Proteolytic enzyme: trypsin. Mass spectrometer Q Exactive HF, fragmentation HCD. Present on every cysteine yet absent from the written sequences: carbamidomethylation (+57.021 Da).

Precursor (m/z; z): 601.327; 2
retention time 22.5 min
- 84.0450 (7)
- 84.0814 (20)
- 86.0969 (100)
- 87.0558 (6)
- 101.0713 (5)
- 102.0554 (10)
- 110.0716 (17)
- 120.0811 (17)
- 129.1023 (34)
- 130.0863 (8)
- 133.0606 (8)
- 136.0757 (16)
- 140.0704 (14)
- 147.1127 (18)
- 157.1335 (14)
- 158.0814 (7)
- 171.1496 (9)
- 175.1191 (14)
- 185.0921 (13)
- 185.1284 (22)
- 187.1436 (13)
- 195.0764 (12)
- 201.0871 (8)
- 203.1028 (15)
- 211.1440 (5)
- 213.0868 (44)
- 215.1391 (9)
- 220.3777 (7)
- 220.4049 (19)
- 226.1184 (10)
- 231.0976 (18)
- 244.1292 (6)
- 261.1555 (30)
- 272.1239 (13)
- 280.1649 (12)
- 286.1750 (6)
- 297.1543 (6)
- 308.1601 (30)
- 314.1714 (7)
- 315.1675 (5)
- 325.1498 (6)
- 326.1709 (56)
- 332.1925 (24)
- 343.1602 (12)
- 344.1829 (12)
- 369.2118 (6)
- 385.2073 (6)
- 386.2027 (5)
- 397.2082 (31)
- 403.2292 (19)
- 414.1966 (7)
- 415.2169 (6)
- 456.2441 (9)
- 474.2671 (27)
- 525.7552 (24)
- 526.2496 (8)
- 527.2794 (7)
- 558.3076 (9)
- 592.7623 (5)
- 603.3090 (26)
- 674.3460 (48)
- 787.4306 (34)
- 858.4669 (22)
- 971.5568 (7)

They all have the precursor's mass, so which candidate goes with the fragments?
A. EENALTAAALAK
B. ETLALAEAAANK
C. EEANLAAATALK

Option B.

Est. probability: 0.99
Identified fragments: [(147.1127, "y1+"), (261.1555, "y2+"), (332.1925, "y3+"), (403.2292, "y4+"), (474.2671, "y5+"), (603.3090, "y6+"), (674.3460, "y7+"), (787.4306, "y8+"), (858.4669, "y9+"), (971.5568, "y10+"), (231.0976, "b2+"), (344.1829, "b3+"), (415.2169, "b4+"), (129.1023, "y1-H2O+"), (130.0863, "y1-NH3+"), (244.1292, "y2-NH3+"), (315.1675, "y3-NH3+"), (386.2027, "y4-NH3+"), (213.0868, "b2-H2O+"), (326.1709, "b3-H2O+"), (397.2082, "b4-H2O+"), (102.0554, "a1+"), (203.1028, "a2+"), (157.1335, "internal LA-CO"), (185.1284, "internal LA"), (187.1436, "internal TL-CO"), (201.0871, "internal AE"), (215.1391, "internal TL"), (272.1239, "internal AEA"), (286.1750, "internal TLA"), (314.1714, "internal LAE"), (343.1602, "internal AEAA"), (385.2073, "internal ALAE"), (84.0450, "imm. E-H2O"), (84.0814, "imm. K-NH3"), (86.0969, "imm. L/I"), (87.0558, "imm. N")]